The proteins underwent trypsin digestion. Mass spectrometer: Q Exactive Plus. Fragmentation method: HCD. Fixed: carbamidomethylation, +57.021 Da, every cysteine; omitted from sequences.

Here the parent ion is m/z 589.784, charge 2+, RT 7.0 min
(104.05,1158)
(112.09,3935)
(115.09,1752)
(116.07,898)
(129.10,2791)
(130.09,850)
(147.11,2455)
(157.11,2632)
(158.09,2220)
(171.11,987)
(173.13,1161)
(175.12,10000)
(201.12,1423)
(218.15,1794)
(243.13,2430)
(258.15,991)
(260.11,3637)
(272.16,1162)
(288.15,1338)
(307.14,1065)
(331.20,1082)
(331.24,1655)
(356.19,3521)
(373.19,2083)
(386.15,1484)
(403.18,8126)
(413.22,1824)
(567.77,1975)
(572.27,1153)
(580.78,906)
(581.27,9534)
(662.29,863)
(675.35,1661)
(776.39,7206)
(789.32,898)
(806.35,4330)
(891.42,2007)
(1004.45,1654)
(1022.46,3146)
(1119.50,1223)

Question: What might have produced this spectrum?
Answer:
1. RMDTSASGPTR: almost certain

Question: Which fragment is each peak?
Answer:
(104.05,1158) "immonium M"
(112.09,3935) "immonium R-NH3"
(115.09,1752) "unassigned"
(116.07,898) "unassigned"
(129.10,2791) "unassigned"
(130.09,850) "unassigned"
(147.11,2455) "unassigned"
(157.11,2632) "y1-H2O+"
(158.09,2220) "y1-NH3+"
(171.11,987) "unassigned"
(173.13,1161) "unassigned"
(175.12,10000) "y1+"
(201.12,1423) "unassigned"
(218.15,1794) "unassigned"
(243.13,2430) "unassigned"
(258.15,991) "unassigned"
(260.11,3637) "unassigned"
(272.16,1162) "unassigned"
(288.15,1338) "b2+"
(307.14,1065) "unassigned"
(331.20,1082) "unassigned"
(331.24,1655) "unassigned"
(356.19,3521) "y3-NH3+"
(373.19,2083) "unassigned"
(386.15,1484) "b3-NH3+"
(403.18,8126) "b3+"
(413.22,1824) "y4-NH3+"
(567.77,1975) "unassigned"
(572.27,1153) "unassigned"
(580.78,906) "precursor-H2O++"
(581.27,9534) "precursor-NH3++"
(662.29,863) "b6+"
(675.35,1661) "y7+"
(776.39,7206) "y8+"
(789.32,898) "b8-NH3+"
(806.35,4330) "b8+"
(891.42,2007) "y9+"
(1004.45,1654) "b10+"
(1022.46,3146) "y10+"
(1119.50,1223) "unassigned"